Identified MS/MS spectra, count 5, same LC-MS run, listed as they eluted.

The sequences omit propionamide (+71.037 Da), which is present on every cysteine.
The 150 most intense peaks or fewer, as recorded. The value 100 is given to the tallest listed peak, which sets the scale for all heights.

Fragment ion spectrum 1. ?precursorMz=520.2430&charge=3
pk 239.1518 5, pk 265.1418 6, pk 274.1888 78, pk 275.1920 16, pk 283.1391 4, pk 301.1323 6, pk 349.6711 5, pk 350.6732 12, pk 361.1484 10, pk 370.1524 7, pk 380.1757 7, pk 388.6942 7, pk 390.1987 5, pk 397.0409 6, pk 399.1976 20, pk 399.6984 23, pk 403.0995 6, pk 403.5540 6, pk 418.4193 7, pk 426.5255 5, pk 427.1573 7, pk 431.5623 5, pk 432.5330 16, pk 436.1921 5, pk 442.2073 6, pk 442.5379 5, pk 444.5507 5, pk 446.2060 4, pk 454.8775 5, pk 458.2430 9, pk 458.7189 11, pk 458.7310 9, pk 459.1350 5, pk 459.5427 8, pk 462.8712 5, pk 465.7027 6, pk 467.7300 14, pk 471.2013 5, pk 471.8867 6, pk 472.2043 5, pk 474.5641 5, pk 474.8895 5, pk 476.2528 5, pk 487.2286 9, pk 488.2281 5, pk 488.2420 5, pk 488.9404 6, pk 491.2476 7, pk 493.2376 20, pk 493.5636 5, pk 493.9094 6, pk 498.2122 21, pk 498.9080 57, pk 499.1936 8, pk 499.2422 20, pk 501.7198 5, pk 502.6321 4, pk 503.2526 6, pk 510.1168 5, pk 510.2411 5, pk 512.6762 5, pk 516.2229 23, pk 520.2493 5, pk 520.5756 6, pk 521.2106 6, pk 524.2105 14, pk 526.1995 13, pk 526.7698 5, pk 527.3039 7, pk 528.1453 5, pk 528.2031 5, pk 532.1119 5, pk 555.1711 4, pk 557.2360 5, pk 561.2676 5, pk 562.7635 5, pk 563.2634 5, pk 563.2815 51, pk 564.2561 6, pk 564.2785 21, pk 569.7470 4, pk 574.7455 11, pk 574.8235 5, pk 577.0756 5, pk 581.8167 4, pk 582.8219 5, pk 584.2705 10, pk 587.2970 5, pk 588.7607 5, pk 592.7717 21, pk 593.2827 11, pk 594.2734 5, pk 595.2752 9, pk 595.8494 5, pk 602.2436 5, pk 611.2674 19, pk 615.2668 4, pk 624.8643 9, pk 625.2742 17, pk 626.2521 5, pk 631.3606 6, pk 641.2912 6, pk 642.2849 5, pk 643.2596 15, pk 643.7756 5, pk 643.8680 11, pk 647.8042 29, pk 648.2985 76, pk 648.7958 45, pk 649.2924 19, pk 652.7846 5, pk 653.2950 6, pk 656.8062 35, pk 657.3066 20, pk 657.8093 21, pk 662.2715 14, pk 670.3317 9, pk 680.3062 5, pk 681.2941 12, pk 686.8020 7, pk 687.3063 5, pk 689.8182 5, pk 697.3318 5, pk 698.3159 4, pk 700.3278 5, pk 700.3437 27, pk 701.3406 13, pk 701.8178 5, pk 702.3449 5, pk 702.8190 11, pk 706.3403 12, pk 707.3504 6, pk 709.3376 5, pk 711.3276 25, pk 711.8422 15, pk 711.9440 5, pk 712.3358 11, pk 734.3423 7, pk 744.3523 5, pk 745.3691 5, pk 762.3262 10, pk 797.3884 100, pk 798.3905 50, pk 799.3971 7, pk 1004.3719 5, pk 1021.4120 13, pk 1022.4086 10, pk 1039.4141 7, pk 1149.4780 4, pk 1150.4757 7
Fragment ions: 274.1888 is y2, 275.1920 is y2 isotope, 301.1323 is internal-YH, 350.6732 is y6++, 390.1987 is y7-H2O++, 399.1976 is y7++, 427.1573 is internal-HSSD, 458.2430 is y4-H2O, 458.7189 is y8-H2O++, 467.7300 is y8++, 476.2528 is y4, 498.9080 is p-CH4SO+++, 499.2422 is p-CH4SO+++ isotope, 516.2229 is internal-QSYH, 524.2105 is internal-PHSSD, 561.2676 is b5-CH4SO, 563.2815 is y5, 584.2705 is y10-NH3++, 592.7717 is y10++, 625.2742 is b5, 643.2596 is b11++, 647.8042 is y11-H2O++, 648.2985 is y11-NH3++, 648.7958 is y11-NH3++ isotope, 649.2924 is y11-NH3++ 2nd isotope, 656.8062 is y11++, 657.3066 is y11++ isotope, 657.8093 is y11++ 2nd isotope, 697.3318 is y12-H2O++, 700.3437 is y6, 701.3406 is y6 isotope, 702.3449 is y6 2nd isotope, 706.3403 is y12++, 762.3262 is b6, 797.3884 is y7, 798.3905 is y7 isotope, 799.3971 is y7 2nd isotope
Best match: M(+15.99)VQSYHPHSSDVR
Confidence: very high
Precursor error: +5.0 ppm; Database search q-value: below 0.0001; Protein's organism: Homo sapiens

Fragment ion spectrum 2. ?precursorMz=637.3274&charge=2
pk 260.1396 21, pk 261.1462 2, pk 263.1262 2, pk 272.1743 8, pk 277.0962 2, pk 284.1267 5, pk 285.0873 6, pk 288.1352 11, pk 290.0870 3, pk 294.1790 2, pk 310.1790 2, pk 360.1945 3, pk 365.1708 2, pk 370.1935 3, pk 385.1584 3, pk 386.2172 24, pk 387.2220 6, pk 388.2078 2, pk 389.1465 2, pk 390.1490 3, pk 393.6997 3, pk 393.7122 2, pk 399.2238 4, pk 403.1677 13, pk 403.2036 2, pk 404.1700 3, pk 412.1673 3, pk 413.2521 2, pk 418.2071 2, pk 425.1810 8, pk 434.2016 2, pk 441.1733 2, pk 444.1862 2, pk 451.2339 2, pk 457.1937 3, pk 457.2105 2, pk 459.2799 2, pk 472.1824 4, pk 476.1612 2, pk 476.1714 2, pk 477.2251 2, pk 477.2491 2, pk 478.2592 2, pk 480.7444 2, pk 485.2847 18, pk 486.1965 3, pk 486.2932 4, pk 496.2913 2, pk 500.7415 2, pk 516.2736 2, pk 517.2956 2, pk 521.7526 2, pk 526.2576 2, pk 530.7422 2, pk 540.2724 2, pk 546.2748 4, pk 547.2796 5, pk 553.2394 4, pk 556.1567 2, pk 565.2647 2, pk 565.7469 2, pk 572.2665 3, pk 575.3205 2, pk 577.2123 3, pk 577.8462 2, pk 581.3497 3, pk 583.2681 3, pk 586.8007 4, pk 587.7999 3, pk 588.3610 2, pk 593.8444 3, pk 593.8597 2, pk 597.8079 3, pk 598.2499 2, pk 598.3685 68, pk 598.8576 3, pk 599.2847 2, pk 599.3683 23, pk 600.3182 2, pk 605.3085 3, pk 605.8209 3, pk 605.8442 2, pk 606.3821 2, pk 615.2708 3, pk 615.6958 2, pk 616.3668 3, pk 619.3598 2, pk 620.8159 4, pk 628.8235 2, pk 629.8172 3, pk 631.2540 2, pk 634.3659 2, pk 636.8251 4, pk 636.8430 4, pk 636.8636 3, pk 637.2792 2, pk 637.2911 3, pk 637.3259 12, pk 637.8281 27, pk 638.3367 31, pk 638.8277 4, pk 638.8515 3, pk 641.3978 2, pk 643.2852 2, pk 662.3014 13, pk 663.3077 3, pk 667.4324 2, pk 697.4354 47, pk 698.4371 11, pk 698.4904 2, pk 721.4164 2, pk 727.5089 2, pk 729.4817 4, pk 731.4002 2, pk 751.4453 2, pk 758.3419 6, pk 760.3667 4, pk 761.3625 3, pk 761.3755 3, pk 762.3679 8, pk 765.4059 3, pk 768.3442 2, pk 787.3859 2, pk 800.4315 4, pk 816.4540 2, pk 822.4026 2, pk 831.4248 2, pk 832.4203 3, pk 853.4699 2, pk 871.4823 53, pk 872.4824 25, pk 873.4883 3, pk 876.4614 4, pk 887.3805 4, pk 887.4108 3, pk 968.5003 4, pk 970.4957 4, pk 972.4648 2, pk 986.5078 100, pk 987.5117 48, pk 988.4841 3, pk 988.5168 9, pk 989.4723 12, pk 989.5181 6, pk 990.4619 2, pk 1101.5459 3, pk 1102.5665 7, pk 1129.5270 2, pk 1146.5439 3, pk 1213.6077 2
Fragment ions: 260.1396 is a2, 272.1743 is y2, 288.1352 is b2, 385.1584 is b3-H2O, 386.2172 is y3, 387.2220 is y3 isotope, 403.1677 is b3, 404.1700 is b3 isotope, 476.1612 is internal-WDC, 485.2847 is y4, 577.2123 is b4, 581.3497 is y5-NH3, 586.8007 is y9++, 598.3685 is y5, 599.3683 is y5 isotope, 637.3259 is p++, 697.4354 is y6, 698.4371 is y6 isotope, 871.4823 is y7, 872.4824 is y7 isotope, 873.4883 is y7 2nd isotope, 968.5003 is y8-H2O, 986.5078 is y8, 987.5117 is y8 isotope, 988.5168 is y8 2nd isotope, 989.5181 is y8 3rd isotope
Best match: TWDCVLVNPR
Confidence: very high
Precursor error: +9.2 ppm; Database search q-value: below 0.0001; Protein's organism: Homo sapiens

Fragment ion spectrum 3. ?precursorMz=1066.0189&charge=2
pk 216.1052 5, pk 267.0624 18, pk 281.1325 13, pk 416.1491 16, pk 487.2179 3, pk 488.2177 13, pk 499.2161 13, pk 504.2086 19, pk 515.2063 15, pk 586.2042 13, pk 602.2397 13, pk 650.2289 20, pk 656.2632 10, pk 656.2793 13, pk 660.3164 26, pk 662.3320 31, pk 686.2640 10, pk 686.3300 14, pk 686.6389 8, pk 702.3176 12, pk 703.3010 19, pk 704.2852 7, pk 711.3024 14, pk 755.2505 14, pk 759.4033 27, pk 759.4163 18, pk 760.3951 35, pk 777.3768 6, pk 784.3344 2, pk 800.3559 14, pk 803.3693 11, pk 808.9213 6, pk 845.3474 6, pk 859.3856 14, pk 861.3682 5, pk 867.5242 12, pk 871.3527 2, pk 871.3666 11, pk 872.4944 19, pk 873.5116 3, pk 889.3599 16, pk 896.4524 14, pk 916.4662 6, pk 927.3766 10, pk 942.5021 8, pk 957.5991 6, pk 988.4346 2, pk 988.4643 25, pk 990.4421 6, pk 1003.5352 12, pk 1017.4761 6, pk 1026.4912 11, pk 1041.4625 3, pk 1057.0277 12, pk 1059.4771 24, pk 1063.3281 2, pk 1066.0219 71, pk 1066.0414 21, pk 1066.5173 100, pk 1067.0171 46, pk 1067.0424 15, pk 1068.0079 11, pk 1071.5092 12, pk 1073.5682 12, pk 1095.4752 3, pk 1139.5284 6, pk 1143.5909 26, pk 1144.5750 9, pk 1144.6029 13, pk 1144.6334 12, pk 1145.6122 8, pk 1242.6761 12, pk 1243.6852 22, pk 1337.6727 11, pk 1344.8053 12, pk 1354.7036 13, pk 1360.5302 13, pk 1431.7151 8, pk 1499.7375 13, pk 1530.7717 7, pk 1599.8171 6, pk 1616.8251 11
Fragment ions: 416.1491 is b4, 487.2179 is a5, 515.2063 is b5, 602.2397 is b6, 686.2640 is b7-NH3, 703.3010 is b7, 759.4033 is y7, 808.9213 is y15++, 871.3527 is b8-H2O, 872.4944 is y8, 889.3599 is b8, 988.4346 is b9, 1041.4625 is b10-H2O, 1057.0277 is p-H2O++, 1059.4771 is b10, 1066.0219 is p++, 1066.5173 is p++ isotope, 1067.0171 is p++ 2nd isotope, 1143.5909 is y11, 1144.6029 is y11 isotope, 1145.6122 is y11 2nd isotope, 1242.6761 is y12, 1599.8171 is y15-NH3, 1616.8251 is y15
Best match: NADDVSTWVAAEIVTSHTSK
Confidence: high
Precursor error: +0.2 ppm; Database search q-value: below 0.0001; Protein's organism: Homo sapiens

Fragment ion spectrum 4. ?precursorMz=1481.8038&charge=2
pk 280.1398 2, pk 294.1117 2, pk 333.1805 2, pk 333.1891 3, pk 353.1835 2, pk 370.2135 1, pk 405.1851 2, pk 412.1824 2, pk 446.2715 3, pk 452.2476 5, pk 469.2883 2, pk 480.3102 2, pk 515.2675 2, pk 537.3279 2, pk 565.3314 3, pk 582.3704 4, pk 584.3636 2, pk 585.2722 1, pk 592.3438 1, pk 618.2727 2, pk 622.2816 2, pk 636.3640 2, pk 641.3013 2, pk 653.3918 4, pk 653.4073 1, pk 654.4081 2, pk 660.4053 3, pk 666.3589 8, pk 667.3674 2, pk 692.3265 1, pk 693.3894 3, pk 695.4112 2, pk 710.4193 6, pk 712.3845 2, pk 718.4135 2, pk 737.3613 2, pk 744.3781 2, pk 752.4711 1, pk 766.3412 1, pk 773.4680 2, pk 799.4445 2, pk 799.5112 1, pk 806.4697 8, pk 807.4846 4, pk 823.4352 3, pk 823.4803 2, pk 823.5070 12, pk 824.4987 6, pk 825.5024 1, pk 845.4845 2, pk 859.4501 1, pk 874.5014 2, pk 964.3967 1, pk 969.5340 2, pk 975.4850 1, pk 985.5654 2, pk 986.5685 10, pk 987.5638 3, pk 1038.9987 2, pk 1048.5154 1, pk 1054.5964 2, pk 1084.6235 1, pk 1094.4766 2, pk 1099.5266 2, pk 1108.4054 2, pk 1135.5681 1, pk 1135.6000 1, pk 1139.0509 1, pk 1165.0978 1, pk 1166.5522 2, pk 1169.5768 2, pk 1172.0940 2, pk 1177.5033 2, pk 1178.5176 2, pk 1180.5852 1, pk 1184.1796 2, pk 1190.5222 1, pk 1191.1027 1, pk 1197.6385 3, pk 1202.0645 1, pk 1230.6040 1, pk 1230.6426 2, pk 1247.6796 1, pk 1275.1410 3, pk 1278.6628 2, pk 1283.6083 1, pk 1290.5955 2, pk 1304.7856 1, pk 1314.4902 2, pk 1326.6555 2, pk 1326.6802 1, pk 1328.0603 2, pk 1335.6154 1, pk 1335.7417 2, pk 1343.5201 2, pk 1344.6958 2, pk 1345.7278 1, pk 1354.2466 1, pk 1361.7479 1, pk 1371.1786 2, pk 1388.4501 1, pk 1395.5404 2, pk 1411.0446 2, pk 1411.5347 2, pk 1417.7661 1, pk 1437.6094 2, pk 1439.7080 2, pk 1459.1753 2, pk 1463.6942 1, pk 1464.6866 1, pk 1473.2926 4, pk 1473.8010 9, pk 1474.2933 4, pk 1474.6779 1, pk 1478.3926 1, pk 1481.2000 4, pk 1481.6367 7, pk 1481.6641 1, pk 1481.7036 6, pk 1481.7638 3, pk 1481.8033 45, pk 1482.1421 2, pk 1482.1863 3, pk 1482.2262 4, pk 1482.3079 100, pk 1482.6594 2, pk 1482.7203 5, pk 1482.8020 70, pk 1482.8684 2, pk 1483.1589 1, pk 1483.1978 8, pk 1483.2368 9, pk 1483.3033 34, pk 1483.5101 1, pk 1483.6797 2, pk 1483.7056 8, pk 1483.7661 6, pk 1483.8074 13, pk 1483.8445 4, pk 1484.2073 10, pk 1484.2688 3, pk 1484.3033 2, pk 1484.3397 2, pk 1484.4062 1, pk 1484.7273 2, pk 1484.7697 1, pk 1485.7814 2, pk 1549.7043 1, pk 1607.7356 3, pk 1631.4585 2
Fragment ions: 333.1891 is y3, 353.1835 is b3-NH3, 370.2135 is b3, 446.2715 is y4, 452.2476 is b4-NH3, 565.3314 is b5-NH3, 582.3704 is b5, 636.3640 is b6-NH3, 653.3918 is b6, 666.3589 is y6, 667.3674 is y6 isotope, 693.3894 is b7-NH3, 710.4193 is b7, 806.4697 is b8-NH3, 823.5070 is b8, 969.5340 is b9-NH3, 986.5685 is b9, 987.5638 is b9 isotope, 1180.5852 is y11-NH3, 1197.6385 is y11, 1247.6796 is y23++, 1326.6802 is y12, 1417.7661 is y26++, 1473.2926 is p-NH3++, 1473.8010 is p-NH3++ isotope, 1474.2933 is p-NH3++ 2nd isotope, 1481.8033 is p++
Best match: QLQVLAGIYPIAQIQEPYTAVGYLASR
Confidence: high
Precursor error: -1.1 ppm; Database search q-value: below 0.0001; Protein's organism: Homo sapiens

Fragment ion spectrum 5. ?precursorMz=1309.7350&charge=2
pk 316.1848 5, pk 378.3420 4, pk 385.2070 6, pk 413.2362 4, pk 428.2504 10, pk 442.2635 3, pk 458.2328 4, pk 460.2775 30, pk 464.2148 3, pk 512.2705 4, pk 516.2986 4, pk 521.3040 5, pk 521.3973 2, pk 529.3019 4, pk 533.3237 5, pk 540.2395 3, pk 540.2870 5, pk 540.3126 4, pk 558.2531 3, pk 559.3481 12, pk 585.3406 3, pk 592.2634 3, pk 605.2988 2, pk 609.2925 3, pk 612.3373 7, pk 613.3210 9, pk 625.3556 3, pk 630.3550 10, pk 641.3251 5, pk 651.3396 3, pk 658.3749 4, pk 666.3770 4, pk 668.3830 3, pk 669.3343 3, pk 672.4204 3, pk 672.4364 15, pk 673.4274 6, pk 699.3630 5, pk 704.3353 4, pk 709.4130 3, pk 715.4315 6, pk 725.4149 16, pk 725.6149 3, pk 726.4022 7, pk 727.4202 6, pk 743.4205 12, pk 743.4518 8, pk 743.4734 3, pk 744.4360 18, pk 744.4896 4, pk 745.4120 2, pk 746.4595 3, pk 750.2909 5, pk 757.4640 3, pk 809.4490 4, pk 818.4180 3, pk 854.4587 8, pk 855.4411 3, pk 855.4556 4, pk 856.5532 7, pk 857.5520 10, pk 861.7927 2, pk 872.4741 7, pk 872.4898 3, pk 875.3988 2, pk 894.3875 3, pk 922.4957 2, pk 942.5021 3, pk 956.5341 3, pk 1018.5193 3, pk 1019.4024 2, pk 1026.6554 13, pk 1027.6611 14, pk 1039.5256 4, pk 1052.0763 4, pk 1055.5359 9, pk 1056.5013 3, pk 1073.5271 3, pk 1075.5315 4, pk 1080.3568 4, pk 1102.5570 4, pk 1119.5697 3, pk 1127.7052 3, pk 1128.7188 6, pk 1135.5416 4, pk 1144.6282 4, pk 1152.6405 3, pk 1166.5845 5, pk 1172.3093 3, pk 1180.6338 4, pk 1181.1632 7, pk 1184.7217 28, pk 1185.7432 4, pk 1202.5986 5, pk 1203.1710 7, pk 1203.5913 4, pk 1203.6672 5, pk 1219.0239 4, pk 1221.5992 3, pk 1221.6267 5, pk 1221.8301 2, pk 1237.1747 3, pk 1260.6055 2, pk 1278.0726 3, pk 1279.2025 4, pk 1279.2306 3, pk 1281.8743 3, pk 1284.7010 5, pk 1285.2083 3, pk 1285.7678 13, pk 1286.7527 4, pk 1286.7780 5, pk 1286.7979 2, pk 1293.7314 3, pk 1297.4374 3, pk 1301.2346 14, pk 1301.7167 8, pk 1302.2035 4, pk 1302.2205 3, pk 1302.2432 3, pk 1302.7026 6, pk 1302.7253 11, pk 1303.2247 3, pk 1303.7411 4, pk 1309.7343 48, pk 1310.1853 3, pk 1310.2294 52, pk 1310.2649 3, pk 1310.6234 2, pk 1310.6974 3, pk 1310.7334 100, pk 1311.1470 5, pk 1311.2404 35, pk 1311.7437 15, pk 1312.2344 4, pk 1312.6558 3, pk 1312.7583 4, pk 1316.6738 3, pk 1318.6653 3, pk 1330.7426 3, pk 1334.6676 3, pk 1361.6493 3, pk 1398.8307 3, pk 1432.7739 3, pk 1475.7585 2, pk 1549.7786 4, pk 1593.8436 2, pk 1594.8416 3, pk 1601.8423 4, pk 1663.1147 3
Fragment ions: 316.1848 is b3, 385.2070 is b4-H2O, 428.2504 is internal-SLNI, 442.2635 is y4-H2O, 460.2775 is y4, 516.2986 is b5, 559.3481 is y5, 612.3373 is b6-H2O, 613.3210 is b6-NH3, 630.3550 is b6, 672.4364 is y6, 715.4315 is a7, 725.4149 is b7-H2O, 726.4022 is b7-NH3, 743.4205 is b7, 743.4734 is y7, 854.4587 is b8-H2O, 855.4411 is b8-NH3, 855.4556 is b8-H2O isotope, 856.5532 is y8, 872.4741 is b8, 1026.6554 is y10, 1027.6611 is y10 isotope, 1052.0763 is y20++, 1055.5359 is b10-H2O, 1056.5013 is b10-NH3, 1127.7052 is y11, 1184.7217 is y12, 1202.5986 is b11-H2O, 1285.7678 is y13, 1286.7780 is y13 isotope, 1301.2346 is p-NH3++, 1309.7343 is p++, 1310.2294 is p++ isotope, 1316.6738 is b12-NH3
Best match: TLTSLNIESNFITGTGILALVEALK
Confidence: very high
Precursor error: -0.9 ppm; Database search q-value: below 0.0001; Protein's organism: Homo sapiens

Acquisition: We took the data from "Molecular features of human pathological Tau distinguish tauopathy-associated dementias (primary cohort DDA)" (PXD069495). The sample is from Homo sapiens. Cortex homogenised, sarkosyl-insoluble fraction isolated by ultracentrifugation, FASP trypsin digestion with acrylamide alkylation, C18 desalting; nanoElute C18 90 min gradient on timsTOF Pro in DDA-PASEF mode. Experimental condition: material: cerebral cortex; clinical group: chronic traumatic encephalopathy; extract: sarkosyl-insoluble fraction. Enzyme used for proteolysis: trypsin. Acquired on timsTOF Pro.